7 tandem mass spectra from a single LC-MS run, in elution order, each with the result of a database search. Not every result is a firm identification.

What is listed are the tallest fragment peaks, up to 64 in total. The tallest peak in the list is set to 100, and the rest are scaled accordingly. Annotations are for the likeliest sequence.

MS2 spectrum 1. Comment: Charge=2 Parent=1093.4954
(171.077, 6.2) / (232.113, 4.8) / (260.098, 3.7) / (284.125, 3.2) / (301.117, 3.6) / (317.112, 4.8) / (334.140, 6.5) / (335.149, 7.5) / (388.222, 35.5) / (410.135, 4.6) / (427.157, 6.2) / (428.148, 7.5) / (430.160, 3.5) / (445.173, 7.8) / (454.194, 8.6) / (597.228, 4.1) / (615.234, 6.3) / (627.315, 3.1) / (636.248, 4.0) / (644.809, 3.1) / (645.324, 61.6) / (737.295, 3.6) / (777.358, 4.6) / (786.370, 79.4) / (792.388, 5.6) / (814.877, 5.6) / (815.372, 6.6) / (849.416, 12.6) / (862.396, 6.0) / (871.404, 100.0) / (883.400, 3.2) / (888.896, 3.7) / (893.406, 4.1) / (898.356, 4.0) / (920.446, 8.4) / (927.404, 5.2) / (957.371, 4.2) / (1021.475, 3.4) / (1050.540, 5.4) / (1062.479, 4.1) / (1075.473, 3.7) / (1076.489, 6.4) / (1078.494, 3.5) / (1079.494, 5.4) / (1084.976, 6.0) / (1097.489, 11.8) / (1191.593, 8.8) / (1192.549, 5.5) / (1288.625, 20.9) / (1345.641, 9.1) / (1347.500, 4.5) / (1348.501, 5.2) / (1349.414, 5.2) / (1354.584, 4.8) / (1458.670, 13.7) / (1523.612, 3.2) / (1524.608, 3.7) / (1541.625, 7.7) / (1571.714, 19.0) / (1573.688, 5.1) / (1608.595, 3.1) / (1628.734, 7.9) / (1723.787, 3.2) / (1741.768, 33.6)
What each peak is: 388.222 = y(4), 645.324 = y(7), 792.388 = y(8), 849.416 = y(9), 920.446 = y(10), 1021.475 = y(11), 1288.625 = y(14), 644.809 = y(14)++, 1345.641 = y(15), 1458.670 = y(16), 1571.714 = y(17), 786.370 = y(17)++, 1628.734 = y(18), 814.877 = y(18)++, 1741.768 = y(19), 871.404 = y(19)++, 317.112 = b(4), 445.173 = b(5), 615.234 = b(7), 898.356 = b(10), 1541.625 = b(17), 627.315 = y(7)-H2O, 777.358 = y(17)-H2O++, 1723.787 = y(19)-H2O, 862.396 = y(19)-H2O++, 427.157 = b(5)-H2O, 428.148 = b(5)-NH3, 597.228 = b(7)-H2O, 1523.612 = b(17)-H2O, 1524.608 = b(17)-NH3, 1084.976 = precursor-NH3++, 171.077 = P[Oxidation]G internal, 284.125 = P[Oxidation]GP[Oxidation] internal, 454.194 = P[Oxidation]GP[Oxidation]P[Oxidation]G internal, 815.372 = y(18)++ M+1
Candidates, best first: {"GSDGQP[Oxidation]GP[Oxidation]P[Oxidation]GPP[Oxidation]GTAGFP[Oxidation]GSP[Oxidation]GAK": "70%"}

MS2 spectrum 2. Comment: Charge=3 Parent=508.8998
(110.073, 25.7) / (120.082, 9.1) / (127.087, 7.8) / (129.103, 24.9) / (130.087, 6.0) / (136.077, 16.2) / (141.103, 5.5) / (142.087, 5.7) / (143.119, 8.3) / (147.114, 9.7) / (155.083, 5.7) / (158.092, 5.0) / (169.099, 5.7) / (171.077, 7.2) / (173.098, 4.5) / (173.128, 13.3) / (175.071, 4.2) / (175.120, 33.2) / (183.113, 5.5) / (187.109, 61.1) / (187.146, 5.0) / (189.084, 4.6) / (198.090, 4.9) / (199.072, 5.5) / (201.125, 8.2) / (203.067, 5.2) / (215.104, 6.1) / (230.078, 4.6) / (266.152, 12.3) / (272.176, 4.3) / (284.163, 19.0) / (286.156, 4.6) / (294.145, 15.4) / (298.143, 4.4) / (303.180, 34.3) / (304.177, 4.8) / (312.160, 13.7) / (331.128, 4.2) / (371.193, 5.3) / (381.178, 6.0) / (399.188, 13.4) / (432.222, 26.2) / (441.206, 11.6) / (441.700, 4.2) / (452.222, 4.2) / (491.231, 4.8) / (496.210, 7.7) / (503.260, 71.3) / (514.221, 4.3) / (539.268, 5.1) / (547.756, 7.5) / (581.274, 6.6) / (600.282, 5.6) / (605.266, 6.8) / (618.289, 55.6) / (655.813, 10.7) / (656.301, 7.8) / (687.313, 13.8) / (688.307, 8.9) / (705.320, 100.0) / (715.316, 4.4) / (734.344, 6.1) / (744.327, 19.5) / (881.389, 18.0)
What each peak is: 175.120 = y(1), 452.222 = y(3), 581.274 = y(4), 744.327 = y(5), 881.389 = y(6), 441.206 = y(6)++, 547.756 = y(8)++, 605.266 = y(9)++, 705.320 = y(11)++, 215.104 = b(2), 158.092 = y(1)-NH3, 298.143 = b(3)-H2O, 187.109 = a(2), 110.073 = imm H, 136.077 = imm Y
Candidates, best first: {"DVTN[Deamidated]NVHYENYR": "90%", "DVTNN[Deamidated]VHYENYR": "10%"}
These differ only in where the modification sits.
Molecular formula: C65H93N19O24
Precursor mass error: +8.8 ppm
Protein: Septin-7 (SEPTIN7, Q16181)
Organism: Homo sapiens
Residues whose order the peaks leave open: N5-V6, N10-Y11

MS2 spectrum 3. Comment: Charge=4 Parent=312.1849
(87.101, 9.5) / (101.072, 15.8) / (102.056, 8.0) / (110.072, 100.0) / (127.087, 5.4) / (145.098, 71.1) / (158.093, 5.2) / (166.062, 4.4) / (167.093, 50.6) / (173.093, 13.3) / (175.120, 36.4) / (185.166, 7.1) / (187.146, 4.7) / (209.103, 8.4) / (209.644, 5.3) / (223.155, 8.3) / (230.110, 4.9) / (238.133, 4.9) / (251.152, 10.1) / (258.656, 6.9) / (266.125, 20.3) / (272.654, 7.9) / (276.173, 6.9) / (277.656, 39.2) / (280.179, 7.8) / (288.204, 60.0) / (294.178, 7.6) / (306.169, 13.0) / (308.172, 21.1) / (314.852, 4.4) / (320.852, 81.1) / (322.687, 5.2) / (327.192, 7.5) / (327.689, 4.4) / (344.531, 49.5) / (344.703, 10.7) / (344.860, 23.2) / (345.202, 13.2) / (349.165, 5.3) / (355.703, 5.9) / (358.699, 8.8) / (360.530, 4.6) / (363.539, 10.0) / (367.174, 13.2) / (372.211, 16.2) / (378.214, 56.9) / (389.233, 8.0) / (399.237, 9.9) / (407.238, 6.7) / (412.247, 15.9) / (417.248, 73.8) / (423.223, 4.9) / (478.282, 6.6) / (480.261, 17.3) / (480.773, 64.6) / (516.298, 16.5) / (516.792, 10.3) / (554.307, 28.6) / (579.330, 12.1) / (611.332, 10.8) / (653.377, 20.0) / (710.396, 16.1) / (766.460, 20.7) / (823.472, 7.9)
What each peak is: 175.120 = y(1), 288.204 = y(2), 417.248 = y(3), 554.307 = y(4), 277.656 = y(4)++, 653.377 = y(5), 327.192 = y(5)++, 766.460 = y(6), 480.773 = y(7)++, 320.852 = y(7)+++, 516.298 = y(8)++, 344.531 = y(8)+++, 378.214 = y(9)+++, 480.261 = b(4), 158.093 = y(1)-NH3, 399.237 = y(3)-H2O, 187.146 = a(2), 145.098 = TA-CO internal, 173.093 = TA internal, 238.133 = AH[Carbamidomethyl]-CO internal, 266.125 = AH[Carbamidomethyl] internal, 280.179 = H[Carbamidomethyl]L-CO internal, 308.172 = H[Carbamidomethyl]L internal, 349.165 = TAH[Carbamidomethyl]-H2O internal, 367.174 = TAH[Carbamidomethyl] internal, 478.282 = AH[Carbamidomethyl]LV internal, 102.056 = imm E, 110.072 = imm H
Candidates, best first: {"ITAH[Carbamidomethyl]LVHELR": "60%", "[Carbamidomethyl]-ITAHLVHELR": "10%"}
These differ only in where the modification sits.

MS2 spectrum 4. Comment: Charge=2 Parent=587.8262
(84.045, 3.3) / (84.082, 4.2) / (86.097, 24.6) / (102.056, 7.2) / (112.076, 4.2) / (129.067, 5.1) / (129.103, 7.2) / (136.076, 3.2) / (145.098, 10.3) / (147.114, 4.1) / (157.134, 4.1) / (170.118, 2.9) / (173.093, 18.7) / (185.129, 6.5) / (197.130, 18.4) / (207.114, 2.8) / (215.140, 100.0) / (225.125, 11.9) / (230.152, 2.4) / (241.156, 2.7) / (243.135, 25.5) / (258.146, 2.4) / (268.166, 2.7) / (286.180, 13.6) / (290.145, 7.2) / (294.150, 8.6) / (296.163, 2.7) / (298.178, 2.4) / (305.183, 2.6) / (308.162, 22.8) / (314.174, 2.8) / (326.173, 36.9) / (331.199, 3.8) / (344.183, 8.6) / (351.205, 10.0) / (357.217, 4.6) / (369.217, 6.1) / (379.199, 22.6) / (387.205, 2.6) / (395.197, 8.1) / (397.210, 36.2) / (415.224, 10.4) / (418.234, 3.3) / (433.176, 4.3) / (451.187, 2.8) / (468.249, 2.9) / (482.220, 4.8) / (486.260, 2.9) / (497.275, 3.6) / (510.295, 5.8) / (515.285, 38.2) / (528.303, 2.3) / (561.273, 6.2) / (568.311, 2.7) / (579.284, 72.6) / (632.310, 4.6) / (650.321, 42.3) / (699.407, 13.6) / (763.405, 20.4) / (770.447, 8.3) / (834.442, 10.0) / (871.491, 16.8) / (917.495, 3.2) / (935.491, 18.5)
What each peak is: none made
Candidates, best first: unidentified

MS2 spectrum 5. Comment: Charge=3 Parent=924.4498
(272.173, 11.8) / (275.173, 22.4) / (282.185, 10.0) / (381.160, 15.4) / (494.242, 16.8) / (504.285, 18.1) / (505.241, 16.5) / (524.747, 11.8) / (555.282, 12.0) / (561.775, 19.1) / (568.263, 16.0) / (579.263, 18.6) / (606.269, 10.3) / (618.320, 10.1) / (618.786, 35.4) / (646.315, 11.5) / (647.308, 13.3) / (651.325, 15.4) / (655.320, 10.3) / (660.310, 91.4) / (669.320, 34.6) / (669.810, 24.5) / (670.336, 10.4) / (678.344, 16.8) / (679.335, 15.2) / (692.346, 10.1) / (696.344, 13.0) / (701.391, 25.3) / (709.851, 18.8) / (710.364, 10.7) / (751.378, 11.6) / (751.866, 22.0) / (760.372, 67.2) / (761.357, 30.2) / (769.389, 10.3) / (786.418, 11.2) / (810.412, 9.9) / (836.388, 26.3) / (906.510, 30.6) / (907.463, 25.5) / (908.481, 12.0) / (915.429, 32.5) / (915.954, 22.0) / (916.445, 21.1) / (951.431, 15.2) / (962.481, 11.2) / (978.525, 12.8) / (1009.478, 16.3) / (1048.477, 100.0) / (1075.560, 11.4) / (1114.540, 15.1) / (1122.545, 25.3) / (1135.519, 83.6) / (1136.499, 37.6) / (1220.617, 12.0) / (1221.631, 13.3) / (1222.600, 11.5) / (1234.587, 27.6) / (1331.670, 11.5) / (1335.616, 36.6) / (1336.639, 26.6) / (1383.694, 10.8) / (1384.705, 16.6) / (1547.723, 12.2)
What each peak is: 579.263 = y(6), 692.346 = y(7), 951.431 = y(10), 1048.477 = y(11), 524.747 = y(11)++, 1135.519 = y(12), 568.263 = y(12)++, 1234.587 = y(13), 381.160 = b(3), 494.242 = b(4), 1122.545 = b(10), 561.775 = b(10)++, 669.320 = b(12)++, 769.389 = b(14)++, 660.310 = b(12)-H2O++, 709.851 = b(13)-H2O++, 760.372 = b(14)-H2O++, 810.412 = b(15)-NH3++
Candidates, best first: {"[Formyl]-TNHIGHTGYLNTVTVSPDGSLC[Carbamidomethyl]ASGGK": "35%"}

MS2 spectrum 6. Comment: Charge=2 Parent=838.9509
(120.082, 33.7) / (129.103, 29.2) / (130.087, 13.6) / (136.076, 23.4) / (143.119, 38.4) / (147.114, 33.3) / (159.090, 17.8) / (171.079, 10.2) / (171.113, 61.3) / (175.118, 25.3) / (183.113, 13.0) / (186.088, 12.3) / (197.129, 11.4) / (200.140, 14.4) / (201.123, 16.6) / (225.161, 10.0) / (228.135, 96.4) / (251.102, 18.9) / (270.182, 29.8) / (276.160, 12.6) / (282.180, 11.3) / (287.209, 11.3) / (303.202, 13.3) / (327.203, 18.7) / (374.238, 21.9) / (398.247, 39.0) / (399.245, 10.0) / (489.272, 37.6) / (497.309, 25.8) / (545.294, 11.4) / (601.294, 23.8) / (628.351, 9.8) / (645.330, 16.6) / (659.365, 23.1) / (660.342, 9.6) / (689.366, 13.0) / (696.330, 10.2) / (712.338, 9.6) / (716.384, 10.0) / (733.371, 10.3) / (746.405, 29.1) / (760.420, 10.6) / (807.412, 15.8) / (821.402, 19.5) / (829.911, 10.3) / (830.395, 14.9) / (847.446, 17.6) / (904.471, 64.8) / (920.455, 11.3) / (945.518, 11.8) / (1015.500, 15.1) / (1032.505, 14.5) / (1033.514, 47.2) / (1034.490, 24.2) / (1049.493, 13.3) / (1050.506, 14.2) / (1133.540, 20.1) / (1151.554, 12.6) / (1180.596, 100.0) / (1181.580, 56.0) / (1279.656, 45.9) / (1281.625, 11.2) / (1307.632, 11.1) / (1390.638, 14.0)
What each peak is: 147.114 = y(1), 303.202 = y(2), 374.238 = y(3), 489.272 = y(4), 659.365 = y(6), 746.405 = y(7), 847.446 = y(8), 904.471 = y(9), 1033.514 = y(10), 1180.596 = y(11), 1279.656 = y(12), 171.113 = b(2), 270.182 = b(3), 398.247 = b(4), 497.309 = b(5), 129.103 = y(1)-H2O, 130.087 = y(1)-NH3, 1015.500 = y(10)-H2O, 143.119 = a(2), 200.140 = VQ-CO internal, 228.135 = VQ internal, 327.203 = VVQ internal, 120.082 = imm F
Candidates, best first: {"AVVQVFEGTSGIDAK[Formyl]K": "90%"}
Molecular formula: C74H121N19O25
Precursor mass error: +5.5 ppm
Protein: V-type proton ATPase subunit B, brain isoform (ATP6V1B2, P21281)
Organism: Homo sapiens
Residues whose order the peaks leave open: A1-V2, G11-I12

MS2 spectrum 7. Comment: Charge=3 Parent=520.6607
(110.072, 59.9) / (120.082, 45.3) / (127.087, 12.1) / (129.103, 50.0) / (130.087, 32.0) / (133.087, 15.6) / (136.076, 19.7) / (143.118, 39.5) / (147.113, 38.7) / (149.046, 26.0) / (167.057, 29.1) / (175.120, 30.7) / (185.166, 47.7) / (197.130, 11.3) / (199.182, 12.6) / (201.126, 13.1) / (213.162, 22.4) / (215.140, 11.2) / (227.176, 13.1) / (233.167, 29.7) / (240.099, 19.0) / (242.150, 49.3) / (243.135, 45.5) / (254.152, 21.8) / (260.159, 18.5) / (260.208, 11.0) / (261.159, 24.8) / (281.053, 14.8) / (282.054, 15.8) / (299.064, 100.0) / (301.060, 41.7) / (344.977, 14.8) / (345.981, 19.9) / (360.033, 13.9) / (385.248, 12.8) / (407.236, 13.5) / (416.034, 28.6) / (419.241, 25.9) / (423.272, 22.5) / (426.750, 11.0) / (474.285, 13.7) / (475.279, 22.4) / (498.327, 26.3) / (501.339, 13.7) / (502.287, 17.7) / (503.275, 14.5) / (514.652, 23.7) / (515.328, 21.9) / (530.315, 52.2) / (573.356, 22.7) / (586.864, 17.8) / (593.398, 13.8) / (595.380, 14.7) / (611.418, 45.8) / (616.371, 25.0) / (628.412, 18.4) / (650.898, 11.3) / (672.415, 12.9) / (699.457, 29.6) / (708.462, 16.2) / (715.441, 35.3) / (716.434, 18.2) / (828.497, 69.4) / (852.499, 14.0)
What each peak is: 147.113 = y(1), 501.339 = y(4), 616.371 = y(5), 715.441 = y(6), 852.499 = y(7), 426.750 = y(7)++, 475.279 = y(8)++, 385.248 = b(3), 498.327 = b(4), 611.418 = b(5), 708.462 = b(6), 423.272 = b(7)++, 530.315 = b(9)++, 586.864 = b(10)++, 650.898 = b(11)++, 129.103 = y(1)-H2O, 130.087 = y(1)-NH3, 254.152 = b(2)-H2O, 593.398 = b(5)-H2O, 828.497 = b(7)-NH3, 514.652 = precursor-H2O+++, 110.072 = imm H
Candidates, best first: {"EK[Methyl]LILPHVDIQLK": "70%", "E[Methyl]KLILPHVDIQLK": "20%"}
These differ only in where the modification sits.
Protein: Isocitrate dehydrogenase [NADP], mitochondrial (IDH2, P48735)
Organism: Homo sapiens

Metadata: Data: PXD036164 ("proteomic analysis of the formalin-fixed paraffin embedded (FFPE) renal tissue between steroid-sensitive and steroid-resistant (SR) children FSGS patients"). organism=Homo sapiens. The sample: material: kidney biopsy, formalin-fixed paraffin-embedded; clinical group: focal segmental glomerulosclerosis (children). Peptides were produced with trypsin as the protease. Run on Q Exactive HF, fragmented with HCD.